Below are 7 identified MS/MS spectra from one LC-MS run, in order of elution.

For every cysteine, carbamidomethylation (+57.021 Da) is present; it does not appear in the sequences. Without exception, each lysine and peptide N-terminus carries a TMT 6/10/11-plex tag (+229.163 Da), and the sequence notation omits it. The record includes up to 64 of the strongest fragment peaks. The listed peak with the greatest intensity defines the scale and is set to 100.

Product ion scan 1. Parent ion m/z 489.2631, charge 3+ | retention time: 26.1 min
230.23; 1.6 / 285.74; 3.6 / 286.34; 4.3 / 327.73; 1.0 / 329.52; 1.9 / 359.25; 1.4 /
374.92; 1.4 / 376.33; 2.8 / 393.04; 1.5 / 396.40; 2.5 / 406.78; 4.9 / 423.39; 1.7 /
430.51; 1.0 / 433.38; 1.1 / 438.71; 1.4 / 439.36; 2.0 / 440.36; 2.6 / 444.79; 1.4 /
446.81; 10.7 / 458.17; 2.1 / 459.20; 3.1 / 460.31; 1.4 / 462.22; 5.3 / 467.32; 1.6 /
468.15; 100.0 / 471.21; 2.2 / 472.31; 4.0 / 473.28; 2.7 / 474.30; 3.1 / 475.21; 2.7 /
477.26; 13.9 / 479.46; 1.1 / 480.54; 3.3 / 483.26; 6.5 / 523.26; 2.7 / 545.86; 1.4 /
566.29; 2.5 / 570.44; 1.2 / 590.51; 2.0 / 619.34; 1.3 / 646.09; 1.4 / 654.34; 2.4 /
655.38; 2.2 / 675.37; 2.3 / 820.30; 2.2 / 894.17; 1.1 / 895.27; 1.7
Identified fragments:
376.33,y1 +K
523.26,y2 +M(+15.99)
654.34,y3 +M
396.40,y4^2+ +H
675.37,b4
406.78,b5^2+ +H
472.31,b6^2+ +M
Candidate: ANLM(+15.99)HMM(+15.99)K - probable, 85%; ANLM(+15.99)HM(+15.99)MK - unlikely, 5%
Too few site-determining ions to place the modification firmly.
Elemental formula: C56[13C]8H110N14[15N]2O16S3; Intensity explained: 10%; Bonds covered: 4 of 7; Species: Homo sapiens

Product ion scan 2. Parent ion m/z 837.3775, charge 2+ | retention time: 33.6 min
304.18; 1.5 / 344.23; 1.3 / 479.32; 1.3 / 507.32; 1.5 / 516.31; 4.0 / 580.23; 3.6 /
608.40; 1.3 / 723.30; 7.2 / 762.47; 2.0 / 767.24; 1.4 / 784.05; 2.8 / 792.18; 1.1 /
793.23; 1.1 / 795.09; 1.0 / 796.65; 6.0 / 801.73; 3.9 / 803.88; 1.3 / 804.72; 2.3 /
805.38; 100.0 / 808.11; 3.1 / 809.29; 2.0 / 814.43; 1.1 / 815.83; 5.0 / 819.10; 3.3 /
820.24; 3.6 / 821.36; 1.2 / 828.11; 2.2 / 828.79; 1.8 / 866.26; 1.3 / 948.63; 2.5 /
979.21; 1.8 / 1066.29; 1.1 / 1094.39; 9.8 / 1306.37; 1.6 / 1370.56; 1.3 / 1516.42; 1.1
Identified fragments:
304.18,y2 +ER
580.23,y4 +M(+15.99)E
808.11,y6 +LD
1094.39,b8
1370.56,b10 +M(+15.99)E
828.11,p-18^2+
809.29,y6 isotope
Candidate: CNSGFALDM(+15.99)EER - probable, 90%
Elemental formula: C65[13C]4H109N18[15N]O25S2; Intensity explained: 12%; Bonds covered: 3 of 11; Species: Homo sapiens

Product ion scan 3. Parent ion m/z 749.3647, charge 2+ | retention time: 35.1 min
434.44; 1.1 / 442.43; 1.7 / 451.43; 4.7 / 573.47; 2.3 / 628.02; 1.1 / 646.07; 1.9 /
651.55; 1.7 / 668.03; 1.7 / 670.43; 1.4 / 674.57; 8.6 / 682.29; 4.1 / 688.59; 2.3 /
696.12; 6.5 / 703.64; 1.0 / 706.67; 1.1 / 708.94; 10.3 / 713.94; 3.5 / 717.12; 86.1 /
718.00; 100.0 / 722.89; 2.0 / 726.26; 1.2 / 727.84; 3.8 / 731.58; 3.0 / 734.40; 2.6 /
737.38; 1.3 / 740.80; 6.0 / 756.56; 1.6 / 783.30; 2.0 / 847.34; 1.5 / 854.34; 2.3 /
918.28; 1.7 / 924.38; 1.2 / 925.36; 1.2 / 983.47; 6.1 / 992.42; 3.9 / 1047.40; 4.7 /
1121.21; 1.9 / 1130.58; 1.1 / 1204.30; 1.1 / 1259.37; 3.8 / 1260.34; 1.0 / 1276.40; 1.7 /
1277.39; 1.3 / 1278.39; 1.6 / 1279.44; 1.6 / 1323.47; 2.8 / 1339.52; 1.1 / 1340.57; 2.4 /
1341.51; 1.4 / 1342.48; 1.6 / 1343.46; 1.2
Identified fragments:
992.42,y8
734.40,b4
1047.40,b7 +LAE
1323.47,b9 +FE
717.12,b4-17
Candidate: M(+15.99)ENNLAEFER - confident, 99%
Elemental formula: C60[13C]4H101N16[15N]O22S; Intensity explained: 32%; Bonds covered: 4 of 9; Species: Homo sapiens

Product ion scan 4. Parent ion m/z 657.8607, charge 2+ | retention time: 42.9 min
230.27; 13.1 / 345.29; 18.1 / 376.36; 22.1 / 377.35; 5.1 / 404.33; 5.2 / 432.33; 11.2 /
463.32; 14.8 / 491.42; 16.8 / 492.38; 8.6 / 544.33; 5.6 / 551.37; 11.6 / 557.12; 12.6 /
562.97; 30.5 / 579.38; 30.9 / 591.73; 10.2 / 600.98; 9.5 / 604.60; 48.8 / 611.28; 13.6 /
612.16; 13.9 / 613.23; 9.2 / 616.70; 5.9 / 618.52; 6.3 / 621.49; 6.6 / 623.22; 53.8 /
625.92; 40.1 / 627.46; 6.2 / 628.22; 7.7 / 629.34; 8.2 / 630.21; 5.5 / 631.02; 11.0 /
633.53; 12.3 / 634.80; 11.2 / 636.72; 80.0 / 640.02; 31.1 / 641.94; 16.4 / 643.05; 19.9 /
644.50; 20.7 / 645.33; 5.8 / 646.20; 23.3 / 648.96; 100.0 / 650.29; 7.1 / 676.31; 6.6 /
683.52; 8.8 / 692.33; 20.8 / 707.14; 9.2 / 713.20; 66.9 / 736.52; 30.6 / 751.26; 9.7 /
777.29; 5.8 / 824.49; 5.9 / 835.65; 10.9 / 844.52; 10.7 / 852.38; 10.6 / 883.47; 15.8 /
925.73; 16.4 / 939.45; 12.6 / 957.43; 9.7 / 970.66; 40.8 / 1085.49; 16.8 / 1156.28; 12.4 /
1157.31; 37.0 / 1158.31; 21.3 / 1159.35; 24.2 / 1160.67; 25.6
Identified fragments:
376.36,y1 +K
463.32,y2 +S
623.22,y3 +C
736.52,y4 +I
883.47,y5 +F
970.66,y6 +S
345.29,b1 +D
432.33,b2 +S
579.38,b3 +F
692.33,b4 +I
852.38,b5 +C
939.45,b6 +S
404.33,a2
551.37,a3
824.49,a5
648.96,p-18^2+
377.35,y1 isotope
Candidate: DSFICSK - confident, 99%
Elemental formula: C52[13C]8H97N11[15N]2O17S; Intensity explained: 34%; Bonds covered: 6 of 6; Species: Homo sapiens

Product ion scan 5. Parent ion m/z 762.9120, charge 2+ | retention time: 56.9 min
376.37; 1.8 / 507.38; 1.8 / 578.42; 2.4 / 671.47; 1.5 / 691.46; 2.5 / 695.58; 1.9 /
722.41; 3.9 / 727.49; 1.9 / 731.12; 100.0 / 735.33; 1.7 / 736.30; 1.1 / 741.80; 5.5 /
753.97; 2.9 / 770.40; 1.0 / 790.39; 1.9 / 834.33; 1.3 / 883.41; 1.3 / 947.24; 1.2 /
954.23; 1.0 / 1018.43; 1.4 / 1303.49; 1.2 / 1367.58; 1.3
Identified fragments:
376.37,y1 +K
507.38,y2 +M
691.46,y4 +LA
735.33,b4
753.97,p-18^2+
Candidate: DM(+15.99)NEVLAMK - probable, 90%
Elemental formula: C59[13C]8H115N13[15N]2O20S2; Intensity explained: 8%; Bonds covered: 4 of 8; Species: Homo sapiens

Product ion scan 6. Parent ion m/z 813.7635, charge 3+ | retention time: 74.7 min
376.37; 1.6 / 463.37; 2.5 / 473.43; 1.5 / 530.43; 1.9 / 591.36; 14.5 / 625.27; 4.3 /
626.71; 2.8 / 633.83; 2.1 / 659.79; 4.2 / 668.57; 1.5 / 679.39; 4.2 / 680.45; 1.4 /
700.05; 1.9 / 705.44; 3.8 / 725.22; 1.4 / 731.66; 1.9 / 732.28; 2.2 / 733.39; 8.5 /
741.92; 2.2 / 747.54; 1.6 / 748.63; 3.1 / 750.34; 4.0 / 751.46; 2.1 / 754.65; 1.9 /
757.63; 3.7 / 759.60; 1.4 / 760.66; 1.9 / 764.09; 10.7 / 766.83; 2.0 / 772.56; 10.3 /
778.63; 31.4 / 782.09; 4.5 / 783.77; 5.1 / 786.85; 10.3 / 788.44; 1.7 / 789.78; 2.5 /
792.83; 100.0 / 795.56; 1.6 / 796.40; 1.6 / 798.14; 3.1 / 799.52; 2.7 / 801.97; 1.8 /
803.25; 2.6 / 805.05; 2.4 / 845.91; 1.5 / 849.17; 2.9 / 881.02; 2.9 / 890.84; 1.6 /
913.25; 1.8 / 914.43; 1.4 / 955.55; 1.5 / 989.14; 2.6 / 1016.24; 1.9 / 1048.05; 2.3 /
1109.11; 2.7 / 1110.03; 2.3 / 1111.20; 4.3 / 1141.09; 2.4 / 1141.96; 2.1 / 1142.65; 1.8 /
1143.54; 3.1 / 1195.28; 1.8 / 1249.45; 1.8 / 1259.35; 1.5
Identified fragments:
463.37,y2 +SK
679.39,y4 +SE
750.34,y5 +A
1048.05,y14^2+
764.09,b9^2+
881.02,b11^2+ +YA
989.14,b13^2+ +SE
733.39,y5-17
680.45,y4 isotope
751.46,y5 isotope
Candidate: DSLYKDAM(+15.99)QYASESK - probable, 90%
Elemental formula: C98[13C]12H174N21[15N]3O35S; Intensity explained: 13%; Bonds covered: 5 of 14; Species: Homo sapiens

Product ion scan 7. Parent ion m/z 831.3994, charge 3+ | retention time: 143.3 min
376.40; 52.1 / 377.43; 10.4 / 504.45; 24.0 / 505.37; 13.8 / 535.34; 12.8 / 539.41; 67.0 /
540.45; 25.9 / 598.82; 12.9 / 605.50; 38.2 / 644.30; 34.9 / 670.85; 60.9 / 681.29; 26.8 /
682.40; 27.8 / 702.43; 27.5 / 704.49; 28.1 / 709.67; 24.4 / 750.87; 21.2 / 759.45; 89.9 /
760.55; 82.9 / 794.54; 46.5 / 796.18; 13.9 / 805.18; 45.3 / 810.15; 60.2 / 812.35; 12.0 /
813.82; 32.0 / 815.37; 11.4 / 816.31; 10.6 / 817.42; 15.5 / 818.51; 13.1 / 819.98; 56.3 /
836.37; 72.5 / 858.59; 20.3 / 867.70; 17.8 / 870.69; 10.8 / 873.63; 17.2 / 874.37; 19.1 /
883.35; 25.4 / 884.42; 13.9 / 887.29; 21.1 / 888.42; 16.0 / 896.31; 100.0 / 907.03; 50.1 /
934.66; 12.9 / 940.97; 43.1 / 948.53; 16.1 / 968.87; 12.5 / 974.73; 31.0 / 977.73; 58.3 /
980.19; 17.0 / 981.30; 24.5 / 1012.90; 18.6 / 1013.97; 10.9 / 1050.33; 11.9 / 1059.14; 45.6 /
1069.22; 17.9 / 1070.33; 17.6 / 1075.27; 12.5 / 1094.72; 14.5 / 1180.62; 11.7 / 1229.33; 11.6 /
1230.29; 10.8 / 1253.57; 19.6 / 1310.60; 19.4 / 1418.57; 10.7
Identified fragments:
376.40,y1 +K
539.41,y2 +Y
702.43,y3 +Y
759.45,y4 +G
974.73,y6 +SQ
805.18,y11^2+
535.34,b3 +AAY
883.35,b6 +SNF
709.67,b10^2+
867.70,b13^2+ +TSQ
896.31,b14^2+ +G
977.73,b15^2+ +Y
1059.14,b16^2+ +Y
750.87,b11-18^2+
794.54,b12-18^2+
858.59,b13-18^2+
377.43,y1 isotope
540.45,y2 isotope
884.42,b6 isotope
Candidate: AAYSNFWCGMTSQGYYK - confident, 99%
Elemental formula: C108[13C]8H164N24[15N]2O31S2; Intensity explained: 40%; Bonds covered: 8 of 16; Species: Homo sapiens

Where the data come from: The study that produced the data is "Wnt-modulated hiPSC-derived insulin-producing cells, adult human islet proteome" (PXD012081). The sample was taken from Homo sapiens. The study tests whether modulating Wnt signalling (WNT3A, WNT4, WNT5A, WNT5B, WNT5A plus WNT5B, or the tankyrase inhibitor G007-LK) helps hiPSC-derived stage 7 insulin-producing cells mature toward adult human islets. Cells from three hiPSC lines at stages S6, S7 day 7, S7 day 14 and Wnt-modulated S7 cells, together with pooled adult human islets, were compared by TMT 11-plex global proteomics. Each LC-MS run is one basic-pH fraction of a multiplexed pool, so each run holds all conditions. The sample: run type: fraction series; material: hiPSC-derived pancreatic endocrine cells and adult pancreatic islets (mixed in TMT pool); extract: basic pH reversed-phase peptide fraction. The digest was prepared with trypsin. The spectra come from Orbitrap Fusion, and fragmentation was by CID. The fragment scans are low resolution (about ±0.5 m/z).